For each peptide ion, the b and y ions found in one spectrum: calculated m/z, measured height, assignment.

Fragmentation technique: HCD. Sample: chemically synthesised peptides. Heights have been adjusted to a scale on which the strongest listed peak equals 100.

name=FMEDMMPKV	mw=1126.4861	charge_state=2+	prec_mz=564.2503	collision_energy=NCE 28
m/e & Relative & assignment \\
118.086 & 5 & y1 \\
246.181 & 8 & y2 \\
279.116 & 21 & b2 \\
343.234 & 57 & y3 \\
474.274 & 10 & y4 \\
490.716 & 5 & y8(2+) \\
523.186 & 6 & b4 \\
605.315 & 12 & y5 \\
654.226 & 5 & b5 \\
720.342 & 23 & y6 \\
849.384 & 100 & y7 \\
980.425 & 35 & y8 \\
END

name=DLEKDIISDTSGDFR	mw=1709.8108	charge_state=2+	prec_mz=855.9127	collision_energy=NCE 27
m/e & Relative & assignment \\
175.119 & 6 & y1 \\
229.118 & 25 & b2 \\
322.187 & 78 & y2 \\
358.161 & 15 & b3 \\
486.256 & 14 & b4 \\
494.236 & 5 & y4 \\
581.268 & 8 & y5 \\
601.283 & 52 & b5 \\
677.336 & 54 & y12(2+) \\
682.315 & 33 & y6 \\
714.367 & 45 & b6 \\
741.857 & 30 & y13(2+) \\
797.342 & 16 & y7 \\
798.399 & 21 & y14(2+) \\
827.451 & 27 & b7 \\
884.374 & 100 & y8 \\
914.483 & 5 & b8 \\
997.458 & 89 & y9 \\
1029.510 & 9 & b9 \\
1110.543 & 43 & y10 \\
1225.570 & 67 & y11 \\
1353.664 & 11 & y12 \\
1389.638 & 18 & b13 \\
1482.707 & 3 & y13 \\
END

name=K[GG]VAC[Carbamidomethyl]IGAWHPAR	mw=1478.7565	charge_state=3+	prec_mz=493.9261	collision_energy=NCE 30
m/e & Relative & assignment \\
175.119 & 17 & y1 \\
240.638 & 15 & y4(2+) \\
246.156 & 4 & y2 \\
333.677 & 8 & y5(2+) \\
342.214 & 12 & b2 \\
343.209 & 100 & y3 \\
343.686 & 2 & b5(2+) \\
369.196 & 6 & y6(2+) \\
397.706 & 16 & y7(2+) \\
413.251 & 9 & b3 \\
454.248 & 19 & y8(2+) \\
480.268 & 55 & y4 \\
534.264 & 18 & y9(2+) \\
569.285 & 3 & b9(2+) \\
569.782 & 87 & y10(2+) \\
573.281 & 13 & b4 \\
619.317 & 16 & y11(2+) \\
666.347 & 31 & y5 \\
686.365 & 4 & b5 \\
737.384 & 13 & y6 \\
743.387 & 5 & b6 \\
794.406 & 56 & y7 \\
814.424 & 16 & b7 \\
907.490 & 24 & y8 \\
1000.503 & 8 & b8 \\
1067.520 & 3 & y9 \\
END

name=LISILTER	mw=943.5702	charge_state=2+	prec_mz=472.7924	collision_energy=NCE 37
m/e & Relative & assignment \\
175.119 & 24 & y1 \\
227.175 & 18 & b2 \\
304.162 & 4 & y2 \\
314.207 & 10 & b3 \\
405.209 & 11 & y3 \\
518.293 & 24 & y4 \\
631.377 & 10 & y5 \\
718.409 & 100 & y6 \\
831.493 & 7 & y7 \\
END